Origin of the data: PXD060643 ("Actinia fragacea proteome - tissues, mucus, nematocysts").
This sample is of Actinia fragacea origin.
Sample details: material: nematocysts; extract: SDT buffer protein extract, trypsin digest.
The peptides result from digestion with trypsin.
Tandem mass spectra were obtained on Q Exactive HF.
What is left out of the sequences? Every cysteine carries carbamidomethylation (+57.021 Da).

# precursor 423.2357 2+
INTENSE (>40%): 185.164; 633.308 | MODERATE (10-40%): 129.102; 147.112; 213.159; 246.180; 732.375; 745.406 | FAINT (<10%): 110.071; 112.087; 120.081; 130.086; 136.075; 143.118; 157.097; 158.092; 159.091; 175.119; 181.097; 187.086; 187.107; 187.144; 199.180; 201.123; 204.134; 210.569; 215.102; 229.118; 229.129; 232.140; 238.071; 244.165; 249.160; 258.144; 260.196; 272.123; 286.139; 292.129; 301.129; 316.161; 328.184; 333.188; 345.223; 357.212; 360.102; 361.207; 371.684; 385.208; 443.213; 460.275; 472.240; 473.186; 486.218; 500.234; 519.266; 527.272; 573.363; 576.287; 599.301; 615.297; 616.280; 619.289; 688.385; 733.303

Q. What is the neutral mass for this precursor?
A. From (m/z − 1.00728) × 2 we get 844.457 Da.

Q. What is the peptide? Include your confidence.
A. LVGGWSAR - 0.99

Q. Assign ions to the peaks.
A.
m/z 112.087: imm(R-17)
m/z 158.092: y(1)-17
m/z 159.091: imm(W)
m/z 175.119: y(1)
m/z 185.164: a(2)
m/z 213.159: b(2)
m/z 229.129: y(2)-17
m/z 301.129: GGW internal
m/z 316.161: y(3)-17
m/z 333.188: y(3)
m/z 519.266: y(4)
m/z 576.287: y(5)
m/z 615.297: y(6)-18
m/z 616.280: y(6)-17
m/z 633.308: y(6)
m/z 732.375: y(7)
Looks chimeric with: VGDIVDVK, charge 2, m/z 422.74; its peaks: y(1) 147.112, b(2) 157.097, y(2) 246.180, b(3) 272.123, y(3) 361.207, b(4) 385.208, y(4) 460.275, y(5) 573.363, b(6) 599.301, y(6) 688.385, y(7) 745.406